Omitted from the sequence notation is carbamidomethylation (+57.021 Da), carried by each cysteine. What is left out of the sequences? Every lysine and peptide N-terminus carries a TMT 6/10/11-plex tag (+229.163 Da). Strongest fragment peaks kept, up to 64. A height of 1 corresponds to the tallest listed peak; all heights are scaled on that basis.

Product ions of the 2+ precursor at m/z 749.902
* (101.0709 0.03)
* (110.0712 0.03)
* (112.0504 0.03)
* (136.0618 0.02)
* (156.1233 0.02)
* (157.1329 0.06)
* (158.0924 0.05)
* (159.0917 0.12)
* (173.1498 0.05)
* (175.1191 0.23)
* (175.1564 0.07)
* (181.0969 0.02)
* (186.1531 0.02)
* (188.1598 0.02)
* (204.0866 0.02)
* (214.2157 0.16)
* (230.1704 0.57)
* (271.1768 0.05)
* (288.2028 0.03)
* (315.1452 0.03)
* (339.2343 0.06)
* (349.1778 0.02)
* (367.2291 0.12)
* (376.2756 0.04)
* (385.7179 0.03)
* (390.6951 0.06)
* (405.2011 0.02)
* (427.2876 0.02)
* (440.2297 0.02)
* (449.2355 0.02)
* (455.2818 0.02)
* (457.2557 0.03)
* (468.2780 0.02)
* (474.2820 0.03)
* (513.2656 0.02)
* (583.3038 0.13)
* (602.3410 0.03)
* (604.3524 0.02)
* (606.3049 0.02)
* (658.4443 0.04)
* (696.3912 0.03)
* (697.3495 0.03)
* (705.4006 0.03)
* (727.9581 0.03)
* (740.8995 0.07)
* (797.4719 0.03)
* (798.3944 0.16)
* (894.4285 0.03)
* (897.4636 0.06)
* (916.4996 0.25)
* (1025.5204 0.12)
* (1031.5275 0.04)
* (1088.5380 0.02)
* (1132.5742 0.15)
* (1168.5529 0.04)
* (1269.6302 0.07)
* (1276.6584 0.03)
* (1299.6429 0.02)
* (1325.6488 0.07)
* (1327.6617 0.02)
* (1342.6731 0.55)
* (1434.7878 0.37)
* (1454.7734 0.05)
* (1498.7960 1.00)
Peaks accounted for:
* 175.1191 = y1 +R
* 288.2028 = y2 +L
* 474.2820 = y3 +W
* 602.3410 = y4 +Q
* 916.4996 = y7 +NTV
* 1031.5275 = y8 +D
* 1132.5742 = y9 +T
* 367.2291 = b1 +H
* 468.2780 = b2 +T
* 583.3038 = b3 +D
* 697.3495 = b4 +N
* 798.3944 = b5 +T
* 897.4636 = b6 +V
* 449.2355 = b6^2
* 1025.5204 = b7 +Q
* 513.2656 = b7^2
* 606.3049 = b8^2 +W
* 158.0924 = y1-NH3
* 271.1768 = y2-NH3
* 457.2557 = y3-NH3
* 390.6951 = b5-H2O^2
* 440.2297 = b6-H2O^2
* 339.2343 = a1
* 740.8995 = p-H2O^2
* 1498.7960 = p
* 101.0709 = imm(Q)
* 110.0712 = imm(H)
* 159.0917 = imm(W)
* 230.1704 = intact tag
Potential peptides:
  HTDNTVQWLR, firm
Monoisotopic mass: 1497.7891 Da
Share of listed intensity explained: 63%
Bonds covered: 9 of 9
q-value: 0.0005
Order taken from the database: none

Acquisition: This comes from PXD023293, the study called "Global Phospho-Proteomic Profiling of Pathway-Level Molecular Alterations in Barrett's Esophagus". Biological source: Homo sapiens. Conditions of this sample: material: esophageal biopsy; multiplexed: Barrett's esophagus, paired adjacent normal and non-Barrett's control biopsies. The protease used was trypsin. For these measurements the instrument was Q Exactive HF-X. These are deconvoluted peaks, so an ion of higher charge, the precursor included, can appear at its 1+ m/z.